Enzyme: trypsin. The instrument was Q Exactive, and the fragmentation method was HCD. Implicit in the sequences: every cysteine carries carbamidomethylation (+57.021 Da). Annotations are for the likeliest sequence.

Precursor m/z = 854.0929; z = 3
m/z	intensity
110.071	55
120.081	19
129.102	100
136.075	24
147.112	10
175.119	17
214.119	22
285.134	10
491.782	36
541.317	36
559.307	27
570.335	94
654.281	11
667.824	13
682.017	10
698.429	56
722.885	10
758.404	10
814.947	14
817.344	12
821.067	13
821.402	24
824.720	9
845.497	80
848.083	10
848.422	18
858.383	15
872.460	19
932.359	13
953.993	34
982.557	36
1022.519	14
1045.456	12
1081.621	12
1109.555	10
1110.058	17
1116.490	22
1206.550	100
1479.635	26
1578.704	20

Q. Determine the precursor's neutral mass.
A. 2559.257 Da, the result of (m/z minus 1.00728) times 3.

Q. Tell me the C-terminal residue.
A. R (arginine).

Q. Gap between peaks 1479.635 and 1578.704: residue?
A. The two peaks differ by 99.069; this matches valine (V), residue mass 99.068.

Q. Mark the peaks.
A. 175.119 is y1 +R | 570.335 is y5 | 698.429 is y6 +K | 845.497 is y7 +F | 982.557 is y8 +H | 491.782 is y8 2+ | 1081.621 is y9 +V | 541.317 is y9 2+ | 722.885 is y12 2+ +FTD | 758.404 is y13 2+ +A | 814.947 is y14 2+ +L | 872.460 is y15 2+ +D | 953.993 is y16 2+ +Y | 1022.519 is y17 2+ +H | 1109.555 is y19 2+ +SS | 821.067 is y21 3+ +NE | 214.119 is b2 +VN | 654.281 is b6 | 817.344 is b7 +Y | 1045.456 is b9 +DL | 1116.490 is b10 +A | 1479.635 is b13 +FTD | 1578.704 is b14 +V | 858.383 is b15 2+ +H | 848.083 is precursor-H2O 3+ | 285.134 is internal HF | 110.071 is immonium H | 120.081 is immonium F | 136.075 is immonium Y | 821.402 is y21 3+ isotope | 848.422 is precursor-H2O 3+ isotope | 1110.058 is y19 2+ isotope

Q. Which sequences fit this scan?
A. VNESSHYDLAFTDVHFKPGQIR
Assignment confidence: confident